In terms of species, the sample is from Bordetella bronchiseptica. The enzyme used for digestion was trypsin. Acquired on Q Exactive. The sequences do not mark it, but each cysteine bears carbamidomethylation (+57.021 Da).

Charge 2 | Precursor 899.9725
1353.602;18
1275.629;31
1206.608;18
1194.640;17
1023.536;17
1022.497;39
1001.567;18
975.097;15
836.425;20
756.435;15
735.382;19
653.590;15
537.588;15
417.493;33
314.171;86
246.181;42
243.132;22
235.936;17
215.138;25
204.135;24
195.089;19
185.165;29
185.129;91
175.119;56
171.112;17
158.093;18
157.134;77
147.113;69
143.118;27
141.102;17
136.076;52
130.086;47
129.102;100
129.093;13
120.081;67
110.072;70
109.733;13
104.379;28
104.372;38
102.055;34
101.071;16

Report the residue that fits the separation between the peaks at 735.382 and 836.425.
The gap comes to 101.043. The residue that fits is threonine (T), residue mass 101.048.

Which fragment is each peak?
147.113: y1 +K
246.181: y2 +V
185.129: b2 +AI
314.171: b3 +E
735.382: b7
836.425: b8 +T
1022.497: b10 +AD
1206.608: b12 +IA
129.102: y1-H2O
130.086: y1-NH3
1194.640: y12-CH4SO
1275.629: b13-H2O
157.134: a2
195.089: GH internal
215.138: IE-CO internal
243.132: IE internal
102.055: immonium E
110.072: immonium H

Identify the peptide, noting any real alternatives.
{"AIELNGHTADIASM[Oxidation]LVK": "very high, 99%"}